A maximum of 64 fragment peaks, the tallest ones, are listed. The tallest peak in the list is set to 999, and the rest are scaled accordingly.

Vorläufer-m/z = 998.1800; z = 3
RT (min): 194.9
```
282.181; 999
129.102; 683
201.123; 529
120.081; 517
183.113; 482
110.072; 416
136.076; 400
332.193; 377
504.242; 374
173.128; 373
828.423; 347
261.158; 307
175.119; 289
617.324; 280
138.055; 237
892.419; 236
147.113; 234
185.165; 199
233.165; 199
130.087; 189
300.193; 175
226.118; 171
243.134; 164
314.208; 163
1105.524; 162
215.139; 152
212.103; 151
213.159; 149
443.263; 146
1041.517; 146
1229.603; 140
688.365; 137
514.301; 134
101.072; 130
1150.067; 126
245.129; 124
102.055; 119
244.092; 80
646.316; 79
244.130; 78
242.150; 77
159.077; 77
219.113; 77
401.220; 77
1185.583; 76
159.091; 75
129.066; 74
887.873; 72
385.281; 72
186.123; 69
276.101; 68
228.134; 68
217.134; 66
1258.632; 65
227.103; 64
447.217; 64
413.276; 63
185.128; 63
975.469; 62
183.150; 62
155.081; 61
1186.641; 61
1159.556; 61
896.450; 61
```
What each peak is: 147.113 -> y1 +K, 261.158 -> y2 +N, 332.193 -> y3 +A, 447.217 -> y4 +D, 504.242 -> y5 +G, 617.324 -> y6 +L, 688.365 -> y7 +A, 892.419 -> y9 +GM(+15.99), 1105.524 -> y11 +NV, 975.469 -> y18^2, 201.123 -> b2 +VT, 300.193 -> b3 +V, 413.276 -> b4 +L, 129.102 -> y1-H2O, 130.087 -> y1-NH3, 244.130 -> y2-NH3, 828.423 -> y9-CH4SO, 183.113 -> b2-H2O, 282.181 -> b3-H2O, 173.128 -> a2, 385.281 -> a4, 129.066 -> int. AG, 185.128 -> int. AL, 185.165 -> int. VL-CO, 213.159 -> int. VL, 215.139 -> int. IE-CO, 217.134 -> int. PF-CO, 219.113 -> int. FA, 228.134 -> int. NI, 242.150 -> int. ALG, 243.134 -> int. IE, 244.092 -> int. GDA, 245.129 -> int. PF, 276.101 -> int. GM(+15.99)A, 314.208 -> int. TVL, 101.072 -> Imm-Q, 102.055 -> Imm-E, 120.081 -> Imm-F
Candidate: VTVLFAGQNIERSPFEVNVGM(+15.99)ALGDANK, 0.90
PTMs: oxidation on M21
Chemical formula: C131H210N36O42S
Precursor error: +1.9 ppm
Explained intensity: 71%
Backbone bonds with an ion: 13 of 27
Source protein: Filamin-C (FLNC, Q14315)
Order not shown by the fragments: V1-T2, F5-I10, E11-V17, N18-V19, G20-M21

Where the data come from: The biological source of the sample is Homo sapiens. Sample details: material: primary fibroblasts; treatment: untreated control; extract: cytoplasmic fraction; method: LC-MS/MS data-dependent, Q Exactive, label-free. Proteolytic enzyme: trypsin. Fragmentation type: HCD.